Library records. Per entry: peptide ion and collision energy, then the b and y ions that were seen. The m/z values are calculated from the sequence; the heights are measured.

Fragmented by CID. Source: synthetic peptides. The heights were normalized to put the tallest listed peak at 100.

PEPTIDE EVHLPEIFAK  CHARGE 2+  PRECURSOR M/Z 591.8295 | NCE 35
218.150 1.6 "y2"
229.118 0.9 "b2"
288.661 0.1 "b5^2+"
304.176 1.2 "y5^2+"
353.182 0.9 "b6^2+"
365.218 3.7 "y3"
366.177 22.0 "b3"
409.245 0.4 "y7^2+"
477.774 87.1 "y8^2+"
478.302 87.1 "y4"
479.261 25.1 "b4"
483.258 3.0 "b8^2+"
518.777 3.0 "b9^2+"
527.308 13.3 "y9^2+"
576.314 4.7 "b5"
607.345 0.2 "y5"
704.398 100.0 "y6"
705.357 20.5 "b6"
817.482 26.0 "y7"
818.441 7.9 "b7"
954.541 5.1 "y8"
965.509 2.8 "b8"
1036.546 4.4 "b9"

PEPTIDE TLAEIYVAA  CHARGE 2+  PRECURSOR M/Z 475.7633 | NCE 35
161.092 29.9 "y2"
215.139 30.9 "b2"
260.160 31.3 "y3"
286.176 4.8 "b3"
415.219 15.4 "b4"
423.224 100.0 "y4"
528.303 56.6 "b5"
536.308 9.6 "y5"
665.350 5.2 "y6"
691.366 64.1 "b6"
736.388 15.7 "y7"
790.435 85.7 "b7"
861.472 65.9 "b8"

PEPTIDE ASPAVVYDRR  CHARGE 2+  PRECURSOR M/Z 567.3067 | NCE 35
159.076 0.1 "b2"
175.119 17.2 "y1"
256.129 3.0 "b3"
327.166 9.0 "b4"
331.220 100.0 "y2"
404.227 3.9 "y6^2+"
426.235 19.0 "b5"
439.746 1.3 "y7^2+"
446.247 1.6 "y3"
480.251 8.3 "b9^2+"
488.272 60.9 "y8^2+"
525.303 18.4 "b6"
531.788 9.0 "y9^2+"
609.310 4.2 "y4"
688.366 6.5 "b7"
708.379 7.0 "y5"
803.393 40.2 "b8"
807.447 1.9 "y6"
878.484 1.1 "y7"
959.495 12.0 "b9"
975.537 0.8 "y8"

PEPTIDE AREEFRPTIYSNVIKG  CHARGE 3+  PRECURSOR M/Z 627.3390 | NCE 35
179.098 0.1 "b3^2+"
204.134 3.1 "y2"
228.146 0.2 "b2"
265.668 0.1 "y5^2+"
309.184 0.1 "y6^2+"
317.153 1.1 "b5^2+"
317.218 1.1 "y3"
357.188 0.5 "b3"
395.204 2.1 "b6^2+"
416.287 0.1 "y4"
443.730 0.1 "b7^2+"
447.258 0.3 "y8^2+"
486.231 4.2 "b4"
494.254 0.3 "b8^2+"
530.330 0.2 "y5"
546.308 0.3 "y10^2+"
550.796 1.7 "b9^2+"
624.359 0.1 "y11^2+"
632.328 0.8 "b10^2+"
633.299 0.4 "b5"
675.844 0.7 "b11^2+"
697.893 6.5 "y12^2+"
732.865 18.6 "b12^2+"
762.414 0.4 "y13^2+"
780.425 0.6 "y7"
782.399 51.0 "b13^2+"
789.400 0.5 "b6"
838.941 100.0 "b14^2+"
886.453 0.1 "b7"
893.509 0.9 "y8"
902.989 0.1 "b15^2+"
987.501 0.1 "b8"
994.557 0.3 "y9"
1091.609 1.0 "y10"
1100.585 0.1 "b9"

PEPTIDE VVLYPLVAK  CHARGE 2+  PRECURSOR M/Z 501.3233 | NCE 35
147.113 0.2 "y1"
199.144 31.7 "b2"
215.655 0.1 "y4^2+"
218.150 0.9 "y2"
264.181 0.1 "y5^2+"
312.228 9.8 "b3"
317.218 0.2 "y3"
402.255 9.6 "y7^2+"
430.302 0.2 "y4"
451.789 2.9 "y8^2+"
475.292 4.9 "b4"
527.355 14.7 "y5"
572.344 0.2 "b5"
685.428 0.3 "b6"
690.419 26.5 "y6"
784.497 1.4 "b7"
803.503 100.0 "y7"
855.534 0.6 "b8"
902.571 1.5 "y8"

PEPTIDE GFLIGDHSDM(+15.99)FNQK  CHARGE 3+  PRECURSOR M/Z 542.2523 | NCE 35
195.111 0.1 "y3^2+"
205.097 11.5 "b2"
268.645 0.1 "y4^2+"
275.171 0.1 "y2"
318.181 20.6 "b3"
342.163 0.7 "y5^2+"
370.690 0.3 "b7^2+"
389.214 0.7 "y3"
399.676 0.5 "y6^2+"
431.265 11.9 "b4"
443.192 1.2 "y7^2+"
471.719 0.9 "b9^2+"
488.287 2.4 "b5"
511.722 1.7 "y8^2+"
536.283 15.4 "y4"
545.237 0.1 "b10^2+"
569.235 6.1 "y9^2+"
597.746 77.0 "y10^2+"
603.314 0.7 "b6"
654.288 84.8 "y11^2+"
675.793 0.5 "b12^2+"
683.318 0.9 "y5"
710.830 100.0 "y12^2+"
740.373 1.1 "b7"
784.364 0.1 "y13^2+"
798.345 0.2 "y6"
827.405 0.1 "b8"
885.377 0.3 "y7"
942.432 0.2 "b9"
1022.436 0.1 "y8"
1194.484 0.1 "y10"
1236.535 0.1 "b11"
1350.578 0.1 "b12"

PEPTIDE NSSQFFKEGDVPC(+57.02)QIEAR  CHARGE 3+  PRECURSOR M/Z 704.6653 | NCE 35
202.082 0.3 "b2"
246.156 3.6 "y2"
289.114 0.5 "b3"
375.199 2.8 "y3"
388.690 0.8 "y6^2+"
417.173 1.4 "b4"
420.206 0.8 "b7^2+"
437.216 100.0 "y7^2+"
484.727 0.4 "b8^2+"
486.750 7.6 "y8^2+"
488.283 3.9 "y4"
513.238 2.1 "b9^2+"
544.264 1.2 "y9^2+"
564.241 3.8 "b5"
570.751 16.7 "b10^2+"
616.341 6.7 "y5"
620.286 50.8 "b11^2+"
637.296 1.7 "y11^2+"
668.812 13.9 "b12^2+"
701.343 0.2 "y12^2+"
711.310 2.4 "b6"
748.827 0.9 "b13^2+"
776.372 6.7 "y6"
839.405 1.1 "b7"
848.412 24.0 "y14^2+"
869.399 5.2 "b15^2+"
873.425 80.9 "y7"
933.920 3.0 "b16^2+"
968.447 1.9 "b8"
969.439 3.2 "b17^2+"
972.493 2.8 "y8"
1025.469 0.9 "b9"
1087.520 0.9 "y9"
1140.496 8.6 "b10"
1144.542 0.8 "y10"
1239.564 35.5 "b11"
1336.617 0.2 "b12"
1496.647 0.1 "b13"

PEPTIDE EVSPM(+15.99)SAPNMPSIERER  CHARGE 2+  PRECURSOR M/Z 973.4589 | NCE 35
304.162 3.4 "y2"
316.150 0.8 "b3"
413.203 2.3 "b4"
460.263 17.5 "y3"
509.261 0.9 "y8^2+"
560.238 4.7 "b5"
566.282 0.4 "y9^2+"
589.305 1.5 "y4"
614.809 2.1 "y10^2+"
647.271 3.5 "b6"
650.327 0.8 "y11^2+"
702.389 10.3 "y5"
718.308 1.7 "b7"
767.361 2.9 "y13^2+"
789.421 5.2 "y6"
815.360 10.0 "b8"
815.887 10.0 "y14^2+"
859.403 7.6 "y15^2+"
886.403 14.8 "b16^2+"
886.474 14.8 "y7"
908.938 100.0 "y16^2+"
929.403 19.2 "b9"
1017.515 1.7 "y8"
1060.444 4.2 "b10"
1228.610 9.2 "y10"
1244.529 5.2 "b12"
1299.647 1.4 "y11"
1357.613 1.8 "b13"
1386.679 2.6 "y12"
1486.655 4.1 "b14"
1533.715 0.3 "y13"
1642.756 3.3 "b15"
1771.799 10.1 "b16"

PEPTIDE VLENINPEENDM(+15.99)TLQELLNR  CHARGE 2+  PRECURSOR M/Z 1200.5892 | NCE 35
402.246 7.6 "y3"
456.245 3.7 "b4"
515.330 14.5 "y4"
569.329 9.4 "b5"
644.373 17.0 "y5"
683.372 17.3 "b6"
746.359 1.7 "y12^2+"
772.431 29.5 "y6"
780.425 3.8 "b7"
859.407 8.0 "y14^2+"
885.515 15.5 "y7"
909.468 5.2 "b8"
916.428 5.4 "y15^2+"
972.970 3.4 "y16^2+"
986.563 13.5 "y8"
1029.992 8.6 "y17^2+"
1038.510 9.9 "b9"
1094.513 14.6 "y18^2+"
1133.598 12.0 "y9"
1152.553 8.9 "b10"
1248.625 13.0 "y10"
1267.580 4.6 "b11"
1362.668 22.7 "y11"
1414.615 8.4 "b12"
1491.711 12.2 "y12"
1515.663 3.0 "b13"
1620.753 3.9 "y13"
1628.747 10.9 "b14"
1717.806 100.0 "y14"
1756.806 8.8 "b15"
1831.849 43.5 "y15"
1885.848 6.8 "b16"
1944.933 3.1 "y16"
1998.932 8.7 "b17"

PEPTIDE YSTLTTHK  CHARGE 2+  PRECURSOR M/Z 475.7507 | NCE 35
147.113 6.1 "y1"
251.103 27.9 "b2"
284.172 7.4 "y2"
300.179 2.4 "y5^2+"
350.703 24.8 "y6^2+"
352.150 4.1 "b3"
385.219 20.2 "y3"
394.219 23.1 "y7^2+"
465.234 7.0 "b4"
486.267 33.4 "y4"
566.282 2.0 "b5"
599.351 31.7 "y5"
667.330 1.7 "b6"
700.399 100.0 "y6"
787.431 30.4 "y7"
804.389 20.3 "b7"

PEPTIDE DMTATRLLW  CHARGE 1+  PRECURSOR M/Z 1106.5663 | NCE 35
318.181 0.1 "y2"
348.122 0.3 "b3"
419.159 0.4 "b4"
431.265 0.1 "y3"
520.207 1.0 "b5"
587.366 1.2 "y4"
676.308 9.6 "b6"
688.414 1.4 "y5"
759.451 4.8 "y6"
789.392 4.8 "b7"
860.499 2.9 "y7"
902.476 11.3 "b8"
991.539 100.0 "y8"